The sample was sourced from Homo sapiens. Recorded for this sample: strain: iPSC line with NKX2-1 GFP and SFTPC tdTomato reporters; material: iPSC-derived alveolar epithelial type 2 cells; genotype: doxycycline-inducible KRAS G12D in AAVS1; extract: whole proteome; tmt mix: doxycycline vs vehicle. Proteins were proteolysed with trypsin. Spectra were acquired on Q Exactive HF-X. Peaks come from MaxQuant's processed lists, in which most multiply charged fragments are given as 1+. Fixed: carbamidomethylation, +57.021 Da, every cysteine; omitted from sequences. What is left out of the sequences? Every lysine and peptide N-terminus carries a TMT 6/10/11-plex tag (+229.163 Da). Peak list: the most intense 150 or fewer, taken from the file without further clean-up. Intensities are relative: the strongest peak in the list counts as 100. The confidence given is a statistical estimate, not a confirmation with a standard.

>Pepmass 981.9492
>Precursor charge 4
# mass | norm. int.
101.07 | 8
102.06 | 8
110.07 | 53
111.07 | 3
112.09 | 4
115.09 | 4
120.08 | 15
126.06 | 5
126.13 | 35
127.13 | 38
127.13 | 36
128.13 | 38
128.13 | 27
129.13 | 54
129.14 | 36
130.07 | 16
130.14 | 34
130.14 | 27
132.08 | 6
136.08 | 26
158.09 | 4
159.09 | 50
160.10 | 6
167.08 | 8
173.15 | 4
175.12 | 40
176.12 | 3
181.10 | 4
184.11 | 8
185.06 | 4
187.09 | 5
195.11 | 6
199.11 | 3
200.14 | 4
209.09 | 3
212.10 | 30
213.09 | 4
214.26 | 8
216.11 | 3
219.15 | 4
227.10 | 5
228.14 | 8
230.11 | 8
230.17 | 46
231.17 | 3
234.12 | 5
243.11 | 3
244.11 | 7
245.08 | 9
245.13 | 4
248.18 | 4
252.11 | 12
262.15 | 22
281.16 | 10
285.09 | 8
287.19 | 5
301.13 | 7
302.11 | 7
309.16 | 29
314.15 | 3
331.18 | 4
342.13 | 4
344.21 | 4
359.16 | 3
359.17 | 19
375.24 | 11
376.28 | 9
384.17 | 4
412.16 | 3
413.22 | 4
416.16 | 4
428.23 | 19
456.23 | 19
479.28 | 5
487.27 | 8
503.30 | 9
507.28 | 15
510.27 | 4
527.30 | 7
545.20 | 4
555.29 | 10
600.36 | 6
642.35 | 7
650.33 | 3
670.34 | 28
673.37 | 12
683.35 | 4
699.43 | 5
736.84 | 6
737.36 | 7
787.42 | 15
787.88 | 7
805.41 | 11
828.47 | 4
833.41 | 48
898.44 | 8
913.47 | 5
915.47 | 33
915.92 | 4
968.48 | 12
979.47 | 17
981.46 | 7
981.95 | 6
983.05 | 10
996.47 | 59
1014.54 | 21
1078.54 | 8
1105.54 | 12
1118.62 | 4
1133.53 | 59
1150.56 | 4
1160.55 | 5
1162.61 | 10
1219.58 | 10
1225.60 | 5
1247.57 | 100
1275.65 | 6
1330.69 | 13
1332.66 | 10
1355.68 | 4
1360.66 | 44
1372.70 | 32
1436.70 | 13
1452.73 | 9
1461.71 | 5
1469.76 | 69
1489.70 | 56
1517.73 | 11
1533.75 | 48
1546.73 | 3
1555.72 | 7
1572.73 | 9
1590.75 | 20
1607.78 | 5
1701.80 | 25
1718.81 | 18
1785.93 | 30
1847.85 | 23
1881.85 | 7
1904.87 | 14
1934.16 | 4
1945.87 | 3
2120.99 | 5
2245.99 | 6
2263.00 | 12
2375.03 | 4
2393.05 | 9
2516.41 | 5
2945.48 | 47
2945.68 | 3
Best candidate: GGYYYYHNLETQEGGWDEPPNFVQNSM(ox)QLSR (near certain)
Mods: oxidation on M27 | Chemical formula: C172[13C]4H247N44[15N]O56S | Calculated monoisotopic mass: 3923.7689 Da | Precursor error: -0.3 ppm | Protein: Ras GTPase-activating-like protein IQGAP1 (IQGAP1, P46940) | Protein positions: 692-722 | Stretches of unproven order: G15-D17, P20-N21, Q24-N25
Annotation:
y1: 175.12
y2: 262.15
y3: 375.24
y4: 503.30
y5: 650.33
y6: 737.36
y8: 979.47
y9: 1078.54
y10: 1225.60
y12: 1436.70
y13: 1533.75
b1: 287.19
b2: 344.21
b3: 507.28
b4: 670.34
b5: 833.41
b6: 996.47
b7: 1133.53
b8: 1247.57
b9: 1360.66
b10: 1489.70
b11: 1590.75
b12: 1718.81
b13: 1847.85
b14: 1904.87
b17: 2263.00
y1-NH3: 158.09
y2-NH3: 245.13
y6-CH4SO: 673.37
y8-CH4SO: 915.47
y9-CH4SO: 1014.54
y11-CH4SO: 1275.65
y12-CH4SO: 1372.70
y13-CH4SO: 1469.76
b10-NH3(2+): 736.84
b11-H2O: 1572.73
b13-NH3(2+): 915.92
b17-NH3: 2245.99
b18-NH3: 2375.03
a3: 479.28
a4: 642.35
a5: 805.41
a6: 968.48
a7: 1105.54
a8: 1219.58
a9: 1332.66
a10: 1461.71
precursor(4+): 981.95
int. PN-CO: 184.11
int. PP: 195.11
int. EP-CO: 199.11
int. NL-CO: 200.14
int. EP-H2O: 209.09
int. PN: 212.10
int. GW-CO: 216.11
int. EP: 227.10
int. NL: 228.14
int. TQ: 230.11
int. QN: 243.11
int. GW: 244.11
int. DE: 245.08
int. HN: 252.11
int. YH: 301.13
int. WD: 302.11
int. PPN: 309.16
int. DEP: 342.13
int. ETQ: 359.16
int. PNF: 359.17
int. GGWD: 416.16
int. PPNF: 456.23
int. PPNFV: 555.29
int. PPNFVQ: 683.35
Q immonium: 101.07
E immonium: 102.06
H immonium: 110.07
R-NH3 immonium: 112.09
F immonium: 120.08
Y immonium: 136.08
W immonium: 159.09
whole tag: 230.17
reporter: 126.13
reporter: 127.13
reporter: 127.13
reporter: 128.13
reporter: 128.13
reporter: 129.13
reporter: 129.14
reporter: 130.14
reporter: 130.14
H immonium isotope: 111.07
W immonium isotope: 160.10
y1 isotope: 176.12
whole tag isotope: 231.17